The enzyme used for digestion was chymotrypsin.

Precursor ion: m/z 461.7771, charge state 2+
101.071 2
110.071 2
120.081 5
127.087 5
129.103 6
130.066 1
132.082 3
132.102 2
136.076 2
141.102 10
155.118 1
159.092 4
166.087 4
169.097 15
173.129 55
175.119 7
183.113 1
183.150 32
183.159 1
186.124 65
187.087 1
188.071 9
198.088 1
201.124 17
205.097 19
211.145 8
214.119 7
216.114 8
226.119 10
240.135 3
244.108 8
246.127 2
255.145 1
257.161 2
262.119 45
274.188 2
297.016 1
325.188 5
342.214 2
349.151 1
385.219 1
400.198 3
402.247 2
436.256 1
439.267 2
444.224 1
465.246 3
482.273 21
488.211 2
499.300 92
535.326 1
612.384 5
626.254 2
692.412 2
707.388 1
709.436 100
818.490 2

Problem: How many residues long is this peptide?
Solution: It contains 8 residues.

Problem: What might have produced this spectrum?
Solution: {"NVPIPQVR": "99%"}

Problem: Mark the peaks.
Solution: y6 at 709.436, y4 at 499.300, a2 at 186.124, int. PI-CO at 183.150, y4-NH3 at 482.273, int. PQ at 226.119, int. PI at 211.145, y1 at 175.119, b2 at 214.119, int. PQV at 325.188, y5 at 612.384, y2 at 274.188, y6-NH3 at 692.412, y2-NH3 at 257.161, Q immonium at 101.071, y3 at 402.247, y3-NH3 at 385.219, int. PIPQ at 436.256, int. PIPQV at 535.326